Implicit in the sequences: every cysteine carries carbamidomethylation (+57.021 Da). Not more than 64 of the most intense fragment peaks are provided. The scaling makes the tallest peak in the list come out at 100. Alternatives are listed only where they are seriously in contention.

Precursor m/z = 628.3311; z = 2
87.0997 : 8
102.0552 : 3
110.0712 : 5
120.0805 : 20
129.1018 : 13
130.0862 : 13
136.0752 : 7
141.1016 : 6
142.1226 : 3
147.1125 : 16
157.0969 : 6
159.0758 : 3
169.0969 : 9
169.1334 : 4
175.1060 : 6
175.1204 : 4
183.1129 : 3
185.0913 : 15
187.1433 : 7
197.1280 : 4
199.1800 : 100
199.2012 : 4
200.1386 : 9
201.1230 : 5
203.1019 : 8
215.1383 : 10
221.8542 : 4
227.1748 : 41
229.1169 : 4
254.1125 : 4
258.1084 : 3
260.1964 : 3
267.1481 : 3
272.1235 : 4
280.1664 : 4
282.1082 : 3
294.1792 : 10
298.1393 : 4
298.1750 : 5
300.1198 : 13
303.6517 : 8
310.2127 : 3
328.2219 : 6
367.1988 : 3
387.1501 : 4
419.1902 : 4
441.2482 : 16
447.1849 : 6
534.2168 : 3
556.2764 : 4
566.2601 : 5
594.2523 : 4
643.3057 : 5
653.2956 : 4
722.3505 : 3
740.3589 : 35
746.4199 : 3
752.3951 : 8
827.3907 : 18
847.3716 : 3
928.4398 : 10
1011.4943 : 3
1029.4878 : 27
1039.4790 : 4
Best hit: ILTTSPSDFFK - almost certain
Mods: none | Elemental formula: C59H90N12O18 | Calculated mass: 1254.6496 Da | Error: -1.6 ppm | Bonds covered: 9 of 10 | Species: Homo sapiens | Neutral mass: 1254.648 Da | Order not fixed by the main ion series: none
Peak labels: 147.1125 [y1], 294.1792 [y2], 441.2482 [y3], 556.2764 [y4], 643.3057 [y5], 740.3589 [y6], 827.3907 [y7], 928.4398 [y8], 1029.4878 [y9], 227.1748 [b2], 328.2219 [b3], 129.1018 [y1-H2O], 130.0862 [y1-NH3], 722.3505 [y6-H2O], 310.2127 [b3-H2O], 199.1800 [a2], 157.0969 [internal SP-CO], 175.1060 [internal TT-CO], 185.0913 [internal SP], 187.1433 [internal LT-CO], 197.1280 [internal LT-H2O], 203.1019 [internal TT], 215.1383 [internal LT], 254.1125 [internal SPS-H2O], 272.1235 [internal SPS], 282.1082 [internal PSD-H2O], 300.1198 [internal PSD], 387.1501 [internal SPSD], 447.1849 [internal PSDF], 594.2523 [internal PSDFF], 120.0805 [imm(F)]

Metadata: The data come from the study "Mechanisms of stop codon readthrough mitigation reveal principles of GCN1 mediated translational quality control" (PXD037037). Species in the dataset: Caenorhabditis elegans and Homo sapiens. Protein digestion was performed with trypsin. Tandem mass spectra were obtained on Q Exactive HF by means of HCD fragmentation.